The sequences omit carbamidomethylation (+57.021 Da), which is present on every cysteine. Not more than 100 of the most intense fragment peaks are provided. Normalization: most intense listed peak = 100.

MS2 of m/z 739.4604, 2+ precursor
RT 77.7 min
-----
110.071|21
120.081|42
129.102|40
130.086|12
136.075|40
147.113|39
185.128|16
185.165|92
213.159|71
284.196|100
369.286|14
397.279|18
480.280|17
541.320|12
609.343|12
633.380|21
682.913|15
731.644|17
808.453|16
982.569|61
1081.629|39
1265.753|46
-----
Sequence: LVALVNKFIGYLK, 0.99
Mods: none | Theoretical neutral mass: 1476.9068 Da | Intensity explained: 91% | Backbone bonds with an ion: 7 of 12 | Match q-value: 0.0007 | Taxon: Mus musculus | Neutral mass: 1476.906 Da | Stretches of unproven order: N6-I9, G10-L12
Explained peaks:
* 284.196 = b3
* 185.165 = a2
* 213.159 = b2
* 982.569 = y8
* 1265.753 = y11
* 120.081 = immonium F
* 129.102 = y1-H2O
* 136.075 = immonium Y
* 147.113 = y1
* 1081.629 = y9
* 633.380 = y11^2
* 397.279 = b4
* 480.280 = y4
* 185.128 = AL internal
* 682.913 = y12^2
* 369.286 = a4
* 541.320 = y9^2
* 130.086 = y1-NH3

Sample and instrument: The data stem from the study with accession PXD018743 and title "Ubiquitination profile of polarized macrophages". The sample was prepared from Mus musculus. Proteins were digested with trypsin. Acquisition: HCD on Q Exactive.